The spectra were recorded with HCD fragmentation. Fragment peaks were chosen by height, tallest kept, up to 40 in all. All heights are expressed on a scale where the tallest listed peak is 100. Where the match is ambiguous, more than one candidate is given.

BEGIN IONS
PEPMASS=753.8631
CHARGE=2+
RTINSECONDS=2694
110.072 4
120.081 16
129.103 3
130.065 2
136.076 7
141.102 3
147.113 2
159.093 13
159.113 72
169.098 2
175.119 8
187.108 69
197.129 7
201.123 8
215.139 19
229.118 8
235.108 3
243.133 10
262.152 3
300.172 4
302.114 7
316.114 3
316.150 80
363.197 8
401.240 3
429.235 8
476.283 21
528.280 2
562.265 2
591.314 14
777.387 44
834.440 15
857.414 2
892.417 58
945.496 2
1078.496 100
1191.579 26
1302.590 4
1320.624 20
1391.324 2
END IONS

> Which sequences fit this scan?
SVEIWDWDLTSR
How sure: near certain, 99%
Other candidates: none

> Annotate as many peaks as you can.
- 159.09: imm(W)
- 159.11: a(2)
- 169.10: b(2)-H2O
- 175.12: y(1)
- 187.11: b(2)
- 197.13: internal LT-H2O
- 201.12: internal VE-CO
- 215.14: internal LT
- 229.12: internal VE
- 243.13: internal EI
- 262.15: y(2)
- 300.17: internal IW
- 302.11: internal WD
- 316.15: b(3)
- 363.20: y(3)
- 401.24: a(4)
- 429.24: b(4)
- 476.28: y(4)
- 528.28: internal VEIW
- 591.31: y(5)
- 777.39: y(6)
- 892.42: y(7)
- 1078.50: y(8)
- 1191.58: y(9)
- 1320.62: y(10)

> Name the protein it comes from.
Protein kinase C beta type (PRKCB, P05771), residues 241 to 252.

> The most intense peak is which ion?
The peak at m/z 1078.496 comes from y(8), that is, the last 8 residues (WDWDLTSR), charge 1+.